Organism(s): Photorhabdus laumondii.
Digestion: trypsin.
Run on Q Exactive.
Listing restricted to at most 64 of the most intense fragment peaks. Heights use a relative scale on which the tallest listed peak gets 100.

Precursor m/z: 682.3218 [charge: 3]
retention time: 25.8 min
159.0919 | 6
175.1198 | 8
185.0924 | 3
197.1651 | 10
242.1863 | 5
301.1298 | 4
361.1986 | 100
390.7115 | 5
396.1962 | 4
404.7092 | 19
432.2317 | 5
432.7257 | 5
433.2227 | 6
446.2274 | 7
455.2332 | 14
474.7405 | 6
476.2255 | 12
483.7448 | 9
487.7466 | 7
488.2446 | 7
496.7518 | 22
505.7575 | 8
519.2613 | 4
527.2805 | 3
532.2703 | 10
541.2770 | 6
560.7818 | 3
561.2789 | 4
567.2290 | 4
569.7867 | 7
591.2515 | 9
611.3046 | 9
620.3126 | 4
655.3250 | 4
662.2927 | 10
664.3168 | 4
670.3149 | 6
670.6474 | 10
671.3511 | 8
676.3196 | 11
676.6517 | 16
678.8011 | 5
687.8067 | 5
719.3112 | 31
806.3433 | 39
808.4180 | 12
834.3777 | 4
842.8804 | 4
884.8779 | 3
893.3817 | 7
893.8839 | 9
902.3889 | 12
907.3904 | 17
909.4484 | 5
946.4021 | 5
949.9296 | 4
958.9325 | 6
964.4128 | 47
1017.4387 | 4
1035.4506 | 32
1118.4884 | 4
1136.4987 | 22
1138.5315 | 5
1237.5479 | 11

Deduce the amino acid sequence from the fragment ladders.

Precursor m/z 682.3218 at 3+ works out to 2043.944 Da neutral mass.

The y ladder begins at 19.018 (water plus a proton) and is read from the C-terminus:
y1 175.1198: +156.1020 = R
y2 361.1986: +186.0788 = W
y3 476.2255: +115.0269 = D
y4 591.2515: +115.0260 = D
y5 662.2927: +71.0412 = A
y6 719.3112: +57.0185 = G
y7 806.3433: +87.0321 = S
y8 907.3904: +101.0471 = T
y9 964.4128: +57.0224 = G
y10 1035.4506: +71.0378 = A
y11 1136.4987: +101.0481 = T
y12 1237.5479: +101.0492 = T
What is left from the last y ion to MH+: 807.40 = an open gap

For the b series, read from the N-terminus and start from a proton (1.007):
b2 242.1863: +241.1790 = maybe K + L/I; order not shown
b ion 671.3511: +429.1648 = an open gap
b ion 808.4180: +137.0669 = H

Partial sequence: [241.1790][429.1648]HTTAGTSGADDWR.

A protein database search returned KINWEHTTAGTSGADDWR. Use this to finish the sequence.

KI accounts for the 241.1790 gap (calc. 241.179).
NWE accounts for the 429.1648 gap (calc. 429.165).
Whole peptide: calculated 2043.940 Da, measured 2043.944.

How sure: high, 99%
What each peak is:
- imm. W, 159.09
- y1, 175.12
- b2, 242.19
- int(NW), 301.13
- y2, 361.20
- b6-NH3^2, 396.20
- b6^2, 404.71
- b7-H2O^2, 446.23
- b7^2, 455.23
- y3, 476.23
- b8-H2O^2, 496.75
- b8^2, 505.76
- b9-H2O^2, 532.27
- b9^2, 541.28
- b10-H2O^2, 560.78
- b10-NH3^2, 561.28
- int(NWEH), 567.23
- b10^2, 569.79
- y4, 591.25
- b11-H2O^2, 611.30
- b11^2, 620.31
- y5, 662.29
- b5, 671.35
- precursor-H2O^3, 676.32
- precursor-NH3^3, 676.65
- y13-H2O^2, 678.80
- y13^2, 687.81
- y6, 719.31
- y7, 806.34
- b6, 808.42
- b16-NH3^2, 834.38
- b16^2, 842.88
- y16-H2O^2, 893.38
- y16-NH3^2, 893.88
- y16^2, 902.39
- y8, 907.39
- y9-H2O, 946.40
- y17-H2O^2, 949.93
- y17^2, 958.93
- y9, 964.41
- y10-H2O, 1017.44
- y10, 1035.45
- y11-H2O, 1118.49
- y11, 1136.50
- y12, 1237.55